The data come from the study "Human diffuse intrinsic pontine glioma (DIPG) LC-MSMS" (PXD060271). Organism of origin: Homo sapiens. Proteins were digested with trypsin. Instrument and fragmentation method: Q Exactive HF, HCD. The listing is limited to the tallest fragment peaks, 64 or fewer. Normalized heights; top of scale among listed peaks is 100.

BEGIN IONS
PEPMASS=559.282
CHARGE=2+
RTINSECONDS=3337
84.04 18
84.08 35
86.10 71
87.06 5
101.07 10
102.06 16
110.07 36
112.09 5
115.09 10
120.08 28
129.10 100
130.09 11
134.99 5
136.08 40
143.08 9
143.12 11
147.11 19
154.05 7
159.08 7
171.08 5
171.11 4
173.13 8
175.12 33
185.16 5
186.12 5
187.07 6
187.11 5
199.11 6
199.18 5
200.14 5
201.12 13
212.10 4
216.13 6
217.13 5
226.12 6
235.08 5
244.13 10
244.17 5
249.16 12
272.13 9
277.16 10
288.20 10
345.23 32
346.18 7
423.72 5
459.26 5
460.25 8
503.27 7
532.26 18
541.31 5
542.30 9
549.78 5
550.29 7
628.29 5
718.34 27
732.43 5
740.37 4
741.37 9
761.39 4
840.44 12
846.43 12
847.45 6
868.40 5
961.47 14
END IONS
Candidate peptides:
#1 [+57.0215]-VDKWWGNR | 80%
#2 none of these | 20%
Precursor neutral mass: 1116.549 Da
Peak annotations: {"imm K-NH3": 84.08, "imm N": 87.06, "imm R-NH3": 112.09, "a(1)": 129.10, "y(1)": 175.12, "a(2)": 244.13, "b(2)": 272.13, "y(3)": 346.18, "y(6)++": 423.72, "y(4)": 532.26, "y(5)": 718.34, "y(6)": 846.43, "y(7)": 961.47}